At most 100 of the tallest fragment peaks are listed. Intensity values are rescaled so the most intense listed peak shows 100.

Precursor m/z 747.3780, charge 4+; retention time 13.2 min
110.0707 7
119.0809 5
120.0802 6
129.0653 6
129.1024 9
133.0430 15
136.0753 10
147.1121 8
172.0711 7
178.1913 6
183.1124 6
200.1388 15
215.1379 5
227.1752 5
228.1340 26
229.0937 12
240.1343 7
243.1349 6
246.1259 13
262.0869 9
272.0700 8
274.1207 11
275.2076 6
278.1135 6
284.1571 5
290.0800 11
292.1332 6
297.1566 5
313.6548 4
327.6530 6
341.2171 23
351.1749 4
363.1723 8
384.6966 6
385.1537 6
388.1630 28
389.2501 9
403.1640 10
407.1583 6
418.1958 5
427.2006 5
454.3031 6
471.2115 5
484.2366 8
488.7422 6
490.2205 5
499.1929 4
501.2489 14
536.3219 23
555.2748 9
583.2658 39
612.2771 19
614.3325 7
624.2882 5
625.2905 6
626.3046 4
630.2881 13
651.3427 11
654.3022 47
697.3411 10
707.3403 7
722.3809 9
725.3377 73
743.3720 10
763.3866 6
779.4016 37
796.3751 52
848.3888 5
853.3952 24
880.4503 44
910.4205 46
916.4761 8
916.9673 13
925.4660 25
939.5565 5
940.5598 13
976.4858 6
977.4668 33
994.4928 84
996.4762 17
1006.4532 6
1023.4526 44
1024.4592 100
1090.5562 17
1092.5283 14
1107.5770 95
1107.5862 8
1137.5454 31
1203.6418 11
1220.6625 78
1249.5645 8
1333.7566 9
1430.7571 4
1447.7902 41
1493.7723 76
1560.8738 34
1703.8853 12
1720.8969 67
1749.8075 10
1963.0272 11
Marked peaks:
ion	m/z
y1	147.1121
y2	275.2076
y3	389.2501
y4	536.3219
y5	651.3427
y6	722.3809
y7	779.4016
y8	880.4503
y9	994.4928
y10	1107.5770
y11	1220.6625
y12	1333.7566
y13	1447.7902
y14	1560.8738
y15	1720.8969
y16++	925.4660
y17	1963.0272
b2	262.0869
b5	583.2658
b5++	292.1332
b6	654.3022
b6++	327.6530
b7	725.3377
b7++	363.1723
b8	796.3751
b9	853.3952
b9++	427.2006
b10	910.4205
b11	1024.4592
b12	1137.5454
y1-H2O	129.1024
y9-H2O	976.4858
y9-NH3	977.4668
y9-H2O++	488.7422
y10-NH3	1090.5562
y11-NH3	1203.6418
y13-NH3	1430.7571
y15-NH3	1703.8853
y16-H2O++	916.4761
y16-NH3++	916.9673
b9-H2O++	418.1958
b11-H2O	1006.4532
b13-NH3	1249.5645
b13-NH3++	625.2905
b17-NH3	1749.8075
a6	626.3046
a7	697.3411
internal AG	129.0653
internal GN	172.0711
internal NL-CO	200.1388
internal LE-CO	215.1379
internal LL	227.1752
internal NL	228.1340
internal GGN	229.0937
internal LE	243.1349
internal C(cam)L-CO	246.1259
internal EC(cam)-H2O	272.0700
internal C(cam)L	274.1207
internal EC(cam)	290.0800
internal LNL	341.2171
internal HAAA	351.1749
internal LEC(cam)-H2O	385.1537
internal C(cam)LN	388.1630
internal LEC(cam)	403.1640
internal LNLL	454.3031
internal C(cam)LNL	501.2489
imm H	110.0707
imm F	120.0802
imm C(cam)	133.0430
Best match: TC(cam)LHAAAAGGNLEC(cam)LNLLLNTGADFNKK
Reliability: confident, 99%
Modifications: carbamidomethylation on C2 and carbamidomethylation on C14
Calculated mass: 2985.4801 Da
Error: +0.9 ppm
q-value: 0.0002
Precursor neutral mass: 2985.483 Da

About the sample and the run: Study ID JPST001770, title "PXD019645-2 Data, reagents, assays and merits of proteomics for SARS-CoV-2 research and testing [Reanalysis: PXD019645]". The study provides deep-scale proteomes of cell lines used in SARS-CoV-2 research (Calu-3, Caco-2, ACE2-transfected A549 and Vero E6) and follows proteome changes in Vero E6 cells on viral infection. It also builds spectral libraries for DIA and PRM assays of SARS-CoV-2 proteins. The proteins had been digested by trypsin. Instrument | Orbitrap Fusion Lumos.